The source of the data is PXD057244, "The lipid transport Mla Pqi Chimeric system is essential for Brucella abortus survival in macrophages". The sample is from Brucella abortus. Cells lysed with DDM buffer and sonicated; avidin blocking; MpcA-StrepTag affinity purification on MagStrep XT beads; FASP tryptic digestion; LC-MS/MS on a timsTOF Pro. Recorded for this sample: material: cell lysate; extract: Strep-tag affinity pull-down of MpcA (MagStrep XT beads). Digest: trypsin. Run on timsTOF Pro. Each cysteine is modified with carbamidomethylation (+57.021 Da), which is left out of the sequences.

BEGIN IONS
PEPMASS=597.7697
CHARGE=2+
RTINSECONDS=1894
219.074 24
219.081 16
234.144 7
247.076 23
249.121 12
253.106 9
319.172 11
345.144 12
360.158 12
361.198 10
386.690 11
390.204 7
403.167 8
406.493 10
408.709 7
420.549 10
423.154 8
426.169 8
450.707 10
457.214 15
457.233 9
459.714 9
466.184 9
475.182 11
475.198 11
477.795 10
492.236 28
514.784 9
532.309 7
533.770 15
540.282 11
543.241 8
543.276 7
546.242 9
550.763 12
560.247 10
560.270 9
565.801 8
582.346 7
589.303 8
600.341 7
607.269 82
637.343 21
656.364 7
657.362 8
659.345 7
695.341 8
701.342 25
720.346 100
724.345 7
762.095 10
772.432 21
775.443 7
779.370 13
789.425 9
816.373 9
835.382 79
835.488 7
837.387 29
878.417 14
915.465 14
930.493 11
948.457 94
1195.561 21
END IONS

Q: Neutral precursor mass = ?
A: 1193.525 Da, obtained as 2 × (m/z − 1.00728).

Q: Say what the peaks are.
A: y(4) = 492.236, y(5) = 607.269, y(6) = 720.346, y(7) = 835.382, y(8) = 948.457, b(2) = 247.076, b(3) = 360.158, b(4) = 475.182, a(2) = 219.081

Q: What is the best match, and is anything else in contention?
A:
1) DMLDLDSETR - 99%

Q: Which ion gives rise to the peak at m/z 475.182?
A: m/z 475.182, ion b(4), the first 4 residues (DMLD), charge 1+.

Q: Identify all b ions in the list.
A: b2, b3 and b4.

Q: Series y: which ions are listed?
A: y4, y5, y6, y7 and y8.